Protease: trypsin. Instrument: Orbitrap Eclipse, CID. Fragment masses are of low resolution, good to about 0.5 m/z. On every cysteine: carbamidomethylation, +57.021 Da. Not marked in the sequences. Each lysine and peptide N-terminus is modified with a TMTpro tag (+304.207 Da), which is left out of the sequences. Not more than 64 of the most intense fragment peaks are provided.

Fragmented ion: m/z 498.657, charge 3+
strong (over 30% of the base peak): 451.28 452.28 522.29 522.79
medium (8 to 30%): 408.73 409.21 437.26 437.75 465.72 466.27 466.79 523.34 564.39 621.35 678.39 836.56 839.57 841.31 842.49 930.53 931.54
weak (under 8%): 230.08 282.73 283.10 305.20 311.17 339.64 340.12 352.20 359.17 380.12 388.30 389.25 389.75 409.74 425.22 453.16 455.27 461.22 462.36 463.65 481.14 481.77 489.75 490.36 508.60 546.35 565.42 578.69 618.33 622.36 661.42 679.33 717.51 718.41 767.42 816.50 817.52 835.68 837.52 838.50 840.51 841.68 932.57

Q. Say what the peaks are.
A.
m/z 311.17: y3(2+)
m/z 339.64: y4(2+)
m/z 409.21: b5(2+)
m/z 437.26: b6(2+)
m/z 451.28: y1
m/z 452.28: y1 13C
m/z 461.22: a2
m/z 466.27: b7(2+)
m/z 522.79: b8(2+)
m/z 546.35: y2-18
m/z 564.39: y2
m/z 565.42: y2 13C
m/z 621.35: y3
m/z 678.39: y4
m/z 679.33: y4 13C
m/z 717.51: b4
m/z 816.50: b5
m/z 930.53: b7

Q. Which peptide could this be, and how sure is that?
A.
1) ALLDVGGLK (very high)

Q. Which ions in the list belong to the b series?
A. b4, b5, b6, b7 and b8.

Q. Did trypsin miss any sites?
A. It has none.

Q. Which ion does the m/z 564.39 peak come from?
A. The peak at m/z 564.39 is assigned to y2, which represents the last 2 residues (LK), charge 1+.

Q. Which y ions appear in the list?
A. y1, y2, y3 and y4.